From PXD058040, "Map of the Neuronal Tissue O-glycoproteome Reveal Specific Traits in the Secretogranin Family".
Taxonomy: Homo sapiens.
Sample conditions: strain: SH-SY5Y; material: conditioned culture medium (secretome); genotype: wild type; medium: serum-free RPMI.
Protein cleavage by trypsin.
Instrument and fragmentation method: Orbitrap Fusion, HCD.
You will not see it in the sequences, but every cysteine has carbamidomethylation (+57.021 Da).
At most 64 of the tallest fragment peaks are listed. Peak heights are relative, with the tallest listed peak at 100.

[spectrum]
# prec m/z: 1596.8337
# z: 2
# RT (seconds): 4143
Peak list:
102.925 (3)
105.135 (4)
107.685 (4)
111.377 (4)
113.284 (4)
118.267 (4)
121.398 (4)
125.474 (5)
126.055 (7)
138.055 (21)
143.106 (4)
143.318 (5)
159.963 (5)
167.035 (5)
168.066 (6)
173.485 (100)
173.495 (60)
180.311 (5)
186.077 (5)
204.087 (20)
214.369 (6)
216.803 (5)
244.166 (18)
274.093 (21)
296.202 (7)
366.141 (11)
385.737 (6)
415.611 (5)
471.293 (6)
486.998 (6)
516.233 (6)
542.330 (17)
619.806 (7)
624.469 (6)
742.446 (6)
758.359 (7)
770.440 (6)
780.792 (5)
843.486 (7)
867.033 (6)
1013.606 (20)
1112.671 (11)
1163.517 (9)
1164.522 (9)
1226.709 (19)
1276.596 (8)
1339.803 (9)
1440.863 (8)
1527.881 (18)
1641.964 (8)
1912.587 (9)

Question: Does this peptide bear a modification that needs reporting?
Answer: No reportable modification.

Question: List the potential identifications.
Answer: LEGLTDEFEELEFLSTINVGLTSIANLPK
Match confidence: very strong
Other possibilities: none close

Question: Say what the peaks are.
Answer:
m/z 1013.61: y10+
m/z 1226.71: y12+
m/z 244.17: y2+
m/z 1527.88: y15+
m/z 542.33: y5+
m/z 1112.67: y11+
m/z 1339.80: y13+
m/z 1164.52: b10+ isotope
m/z 1163.52: b10+
m/z 1276.60: b11+
m/z 1440.86: y14+
m/z 843.49: y8+
m/z 758.36: b7+
m/z 742.45: y7+
m/z 471.29: y4+

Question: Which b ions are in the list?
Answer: b7, b10 and b11.

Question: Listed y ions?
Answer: y2, y4, y5, y7, y8, y10, y11, y12, y13, y14 and y15.

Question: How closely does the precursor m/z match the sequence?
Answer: Taking 1596.8317 as the calculated m/z, the error equals +1.2 ppm.

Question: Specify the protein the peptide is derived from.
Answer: Acidic leucine-rich nuclear phosphoprotein 32 family member A (ANP32A, P39687), residues 34 to 62.